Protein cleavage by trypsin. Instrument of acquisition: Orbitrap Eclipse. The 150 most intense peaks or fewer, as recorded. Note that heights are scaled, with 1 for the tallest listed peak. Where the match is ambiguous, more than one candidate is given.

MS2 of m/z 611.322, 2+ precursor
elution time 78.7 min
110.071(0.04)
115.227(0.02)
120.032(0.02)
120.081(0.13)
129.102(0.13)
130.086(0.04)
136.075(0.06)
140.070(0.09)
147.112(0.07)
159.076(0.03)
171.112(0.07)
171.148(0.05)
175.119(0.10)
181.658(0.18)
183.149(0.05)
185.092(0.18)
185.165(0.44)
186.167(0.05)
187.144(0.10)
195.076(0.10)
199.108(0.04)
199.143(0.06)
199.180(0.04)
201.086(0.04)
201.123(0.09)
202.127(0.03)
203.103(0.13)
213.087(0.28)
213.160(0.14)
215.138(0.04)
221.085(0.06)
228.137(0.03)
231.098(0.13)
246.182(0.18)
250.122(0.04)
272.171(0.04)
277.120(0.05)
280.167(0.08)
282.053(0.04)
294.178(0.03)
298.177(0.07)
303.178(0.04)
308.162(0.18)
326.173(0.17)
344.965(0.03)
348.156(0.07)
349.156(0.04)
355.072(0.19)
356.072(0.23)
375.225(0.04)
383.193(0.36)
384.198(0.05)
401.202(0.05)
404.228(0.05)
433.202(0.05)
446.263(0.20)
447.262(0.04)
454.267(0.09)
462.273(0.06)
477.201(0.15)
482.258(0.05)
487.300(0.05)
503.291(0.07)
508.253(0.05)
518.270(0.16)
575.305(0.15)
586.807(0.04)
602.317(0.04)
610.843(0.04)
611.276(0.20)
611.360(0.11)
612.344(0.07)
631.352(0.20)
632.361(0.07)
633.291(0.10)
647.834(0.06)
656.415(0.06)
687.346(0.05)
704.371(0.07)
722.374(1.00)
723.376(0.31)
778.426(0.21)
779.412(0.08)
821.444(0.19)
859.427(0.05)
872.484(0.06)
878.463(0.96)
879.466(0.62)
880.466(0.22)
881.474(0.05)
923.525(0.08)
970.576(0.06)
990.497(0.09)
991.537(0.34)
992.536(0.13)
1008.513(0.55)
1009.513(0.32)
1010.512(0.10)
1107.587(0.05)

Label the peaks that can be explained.
y1 147.112, y2 246.182, y3 375.225, y4 446.263, y5 575.305, y6 722.374, y7 821.444, y8 878.463, b2 231.098, b4 401.202, y1-H2O 129.102, y1-NH3 130.086, b2-H2O 213.087, b3-H2O 326.173, b4-H2O 383.193, b5-H2O 482.258, a2 203.103, p-H2O^2 602.317, internal-IG 171.112, internal-TI-CO 187.144, internal-EA 201.086, internal-TI 215.138, internal-FE 277.120, internal-FEA 348.156, internal-FEAE 477.201, immonium F 120.081, b4-H2O isotope 384.198, y4 isotope 447.262, y6 isotope 723.376

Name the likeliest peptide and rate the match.
ETIGVFEAEVK, 0.99
Probably mixed in: LVETFLNAASR/2 at m/z 610.84, with y1 175.119, b2 213.160, y4 404.228, y5 518.270, y6 631.352, y7 778.426, y8 879.466, y9 1008.513, y10 1107.587